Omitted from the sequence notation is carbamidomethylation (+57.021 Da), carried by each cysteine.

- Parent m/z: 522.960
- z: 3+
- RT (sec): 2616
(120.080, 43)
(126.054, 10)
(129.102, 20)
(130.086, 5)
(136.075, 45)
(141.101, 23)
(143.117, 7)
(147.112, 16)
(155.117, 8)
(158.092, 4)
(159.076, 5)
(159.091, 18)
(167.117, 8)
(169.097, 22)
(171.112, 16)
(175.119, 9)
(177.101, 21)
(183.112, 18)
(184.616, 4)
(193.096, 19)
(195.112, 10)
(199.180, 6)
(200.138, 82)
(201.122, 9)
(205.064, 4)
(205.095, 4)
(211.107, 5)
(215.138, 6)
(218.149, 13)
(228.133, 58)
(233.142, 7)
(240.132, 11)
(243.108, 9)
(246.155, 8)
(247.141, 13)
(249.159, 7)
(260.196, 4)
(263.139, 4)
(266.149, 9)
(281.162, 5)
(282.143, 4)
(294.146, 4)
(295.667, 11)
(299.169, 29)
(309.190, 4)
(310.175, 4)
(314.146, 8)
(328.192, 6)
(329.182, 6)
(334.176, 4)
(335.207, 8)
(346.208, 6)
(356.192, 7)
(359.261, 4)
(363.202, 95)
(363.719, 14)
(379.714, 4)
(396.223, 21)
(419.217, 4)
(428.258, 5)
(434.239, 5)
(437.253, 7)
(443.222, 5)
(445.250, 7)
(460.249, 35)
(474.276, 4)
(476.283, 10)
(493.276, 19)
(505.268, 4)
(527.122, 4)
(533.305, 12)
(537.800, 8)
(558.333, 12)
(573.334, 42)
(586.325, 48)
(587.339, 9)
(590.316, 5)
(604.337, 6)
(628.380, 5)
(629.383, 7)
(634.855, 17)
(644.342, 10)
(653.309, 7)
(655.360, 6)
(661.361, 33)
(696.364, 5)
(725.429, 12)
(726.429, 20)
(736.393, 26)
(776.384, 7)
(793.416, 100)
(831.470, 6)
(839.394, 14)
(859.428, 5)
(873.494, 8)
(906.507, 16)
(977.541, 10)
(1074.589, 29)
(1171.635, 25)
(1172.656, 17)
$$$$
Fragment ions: 147.112 = y1 +K; 218.149 = y2 +A; 346.208 = y3 +Q; 460.249 = y4 +N; 573.334 = y5 +I; 736.393 = y6 +Y; 793.416 = y7 +G; 906.507 = y8 +I; 977.541 = y9 +A; 1074.589 = y10 +P; 537.800 = y10++; 1171.635 = y11 +P; 586.325 = y11++; 634.855 = y12++ +P; 228.133 = b2 +NL; 299.169 = b3 +A; 396.223 = b4 +P; 493.276 = b5 +P; 661.361 = b7 +PA; 831.470 = b9 +IG; 129.102 = y1-H2O; 130.086 = y1-NH3; 201.122 = y2-NH3; 329.182 = y3-NH3; 443.222 = y4-NH3; 776.384 = y7-NH3; 211.107 = b2-NH3; 281.162 = b3-H2O; 282.143 = b3-NH3; 644.342 = b7-NH3; 200.138 = a2; 141.101 = int AP-CO; 143.117 = int IG-CO; 167.117 = int PP-CO; 169.097 = int AP; 171.112 = int IG; 195.112 = int PP; 243.108 = int NQ; 266.149 = int APP; 314.146 = int NQA; 334.176 = int IGY; 356.192 = int INQ; 363.202 = int APPP; 476.283 = int PPPAI; 533.305 = int PPPAIG; 136.075 = immonium Y
Ranking:
#1 NLAPPPAIGYINQAK	almost certain, 99%
Theoretical neutral mass: 1565.8566 Da | Explained intensity: 68% | Bonds covered: 13 of 14 | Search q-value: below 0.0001 | Taxon: Caenorhabditis elegans | Order not fixed by the main ion series: N1-L2

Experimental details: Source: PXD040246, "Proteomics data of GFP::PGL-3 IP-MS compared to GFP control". Taxon: Caenorhabditis elegans. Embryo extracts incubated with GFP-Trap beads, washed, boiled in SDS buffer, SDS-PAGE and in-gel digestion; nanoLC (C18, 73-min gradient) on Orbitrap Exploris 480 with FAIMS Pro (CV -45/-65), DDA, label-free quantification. Recorded for this sample: material: embryos; treatment: heat stress (26 °C); extract: GFP-Trap immunoprecipitation. The protease used was trypsin. Peptides were fragmented with HCD and the spectra were recorded on Orbitrap Exploris 480.